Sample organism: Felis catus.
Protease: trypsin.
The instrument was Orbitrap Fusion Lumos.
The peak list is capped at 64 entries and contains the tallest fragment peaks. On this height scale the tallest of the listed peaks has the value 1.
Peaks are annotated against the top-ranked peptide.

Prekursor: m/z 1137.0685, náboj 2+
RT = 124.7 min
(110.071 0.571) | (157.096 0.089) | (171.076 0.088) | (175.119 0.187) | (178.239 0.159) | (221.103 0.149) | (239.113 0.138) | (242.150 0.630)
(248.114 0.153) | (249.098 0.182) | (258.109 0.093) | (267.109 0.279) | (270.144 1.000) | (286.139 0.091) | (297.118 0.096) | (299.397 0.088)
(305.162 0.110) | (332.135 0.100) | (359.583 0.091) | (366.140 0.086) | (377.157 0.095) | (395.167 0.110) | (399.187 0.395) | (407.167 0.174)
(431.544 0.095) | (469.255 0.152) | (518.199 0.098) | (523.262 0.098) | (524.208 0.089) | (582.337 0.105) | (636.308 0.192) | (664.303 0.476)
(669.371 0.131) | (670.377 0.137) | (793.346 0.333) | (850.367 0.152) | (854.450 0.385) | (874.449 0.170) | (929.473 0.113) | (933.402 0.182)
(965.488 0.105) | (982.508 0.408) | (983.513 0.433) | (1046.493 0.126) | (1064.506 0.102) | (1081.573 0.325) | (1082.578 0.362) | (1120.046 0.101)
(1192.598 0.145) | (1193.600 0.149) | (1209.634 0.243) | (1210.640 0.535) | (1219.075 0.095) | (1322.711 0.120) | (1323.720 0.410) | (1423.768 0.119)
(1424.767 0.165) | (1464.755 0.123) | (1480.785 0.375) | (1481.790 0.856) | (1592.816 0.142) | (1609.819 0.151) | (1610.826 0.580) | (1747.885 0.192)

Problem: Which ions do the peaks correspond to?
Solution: [(175.119, "y1"), (469.255, "y3"), (582.337, "y4"), (669.371, "y5"), (854.450, "y7"), (982.508, "y8"), (1081.573, "y9"), (1209.634, "y10"), (1322.711, "y11"), (1423.768, "y12"), (1480.785, "y13"), (1609.819, "y14"), (171.076, "b2"), (270.144, "b3"), (399.187, "b4"), (664.303, "b6"), (793.346, "b7"), (850.367, "b8"), (1064.506, "b10"), (305.162, "y2-NH3"), (965.488, "y8-NH3"), (1192.598, "y10-NH3"), (1592.816, "y14-NH3"), (933.402, "b9-H2O"), (1046.493, "b10-H2O"), (242.150, "a3"), (636.308, "a6"), (157.096, "internal-GV"), (239.113, "internal-HE-CO"), (249.098, "internal-HE-H2O"), (258.109, "internal-EQ"), (267.109, "internal-HE"), (286.139, "internal-GVE"), (377.157, "internal-EQH-H2O"), (395.167, "internal-EQH"), (524.208, "internal-EQHE"), (110.071, "immonium H"), (983.513, "y8 iso1"), (1082.578, "y9 iso1"), (1193.600, "y10-NH3 iso1"), (1424.767, "y12 iso1")]

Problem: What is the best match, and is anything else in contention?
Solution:
1) [Acetyl]-AGVEQHEGTIQVQGQSLFFR [confident, 99%]

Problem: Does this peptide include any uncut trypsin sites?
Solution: There are none.

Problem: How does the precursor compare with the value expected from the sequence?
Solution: Theoretical m/z 1137.0691; mass error -0.5 ppm.

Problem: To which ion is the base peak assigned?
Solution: m/z 270.144: b3, the first 3 residues (AGV), charge 1+.

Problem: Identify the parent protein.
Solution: Putative protein-lysine deacylase ABHD14B (ABHD14B, A0ABI8A1N4), residues 2 to 21.